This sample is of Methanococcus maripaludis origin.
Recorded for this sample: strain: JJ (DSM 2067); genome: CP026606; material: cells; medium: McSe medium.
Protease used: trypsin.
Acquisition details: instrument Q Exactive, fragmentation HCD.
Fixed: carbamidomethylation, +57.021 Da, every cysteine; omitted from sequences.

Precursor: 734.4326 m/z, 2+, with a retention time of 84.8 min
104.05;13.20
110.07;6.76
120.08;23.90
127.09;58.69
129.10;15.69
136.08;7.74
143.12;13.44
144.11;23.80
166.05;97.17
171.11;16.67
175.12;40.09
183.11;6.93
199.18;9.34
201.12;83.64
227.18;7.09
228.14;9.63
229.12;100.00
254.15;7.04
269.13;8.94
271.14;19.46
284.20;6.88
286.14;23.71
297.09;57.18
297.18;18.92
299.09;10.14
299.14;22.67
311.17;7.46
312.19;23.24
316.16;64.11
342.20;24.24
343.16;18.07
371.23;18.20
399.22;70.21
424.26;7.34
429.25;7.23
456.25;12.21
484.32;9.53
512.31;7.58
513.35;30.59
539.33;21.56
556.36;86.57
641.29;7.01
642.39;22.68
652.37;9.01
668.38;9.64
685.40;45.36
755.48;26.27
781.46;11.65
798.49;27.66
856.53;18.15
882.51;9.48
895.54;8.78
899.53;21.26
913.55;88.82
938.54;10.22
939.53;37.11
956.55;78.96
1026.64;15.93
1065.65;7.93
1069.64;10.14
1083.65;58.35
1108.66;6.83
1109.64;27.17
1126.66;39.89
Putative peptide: DLIGLGTLEPIK[+43.0058]R (prob. 0.90)
Theoretical neutral mass: 1466.8457 Da
Error: +3.4 ppm
Matched peaks: 143.12 -> IG-CO internal | 171.11 -> IG internal | 175.12 -> y1 | 199.18 -> LI-CO internal | 201.12 -> a2 | 227.18 -> LI internal | 228.14 -> GLG internal | 229.12 -> b2 | 284.20 -> LIG internal | 342.20 -> b3 | 371.23 -> a4 | 399.22 -> b4 | 484.32 -> a5 | 512.31 -> b5 | 539.33 -> y4-NH3 | 556.36 -> y4 | 652.37 -> b7-H2O | 668.38 -> y5-NH3 | 685.40 -> y5 | 781.46 -> y6-NH3 | 798.49 -> y6 | 882.51 -> y7-NH3 | 899.53 -> y7 | 938.54 -> y8-H2O | 939.53 -> y8-NH3 | 956.55 -> y8 | 1069.64 -> y9 | 1109.64 -> y10-NH3 | 1126.66 -> y10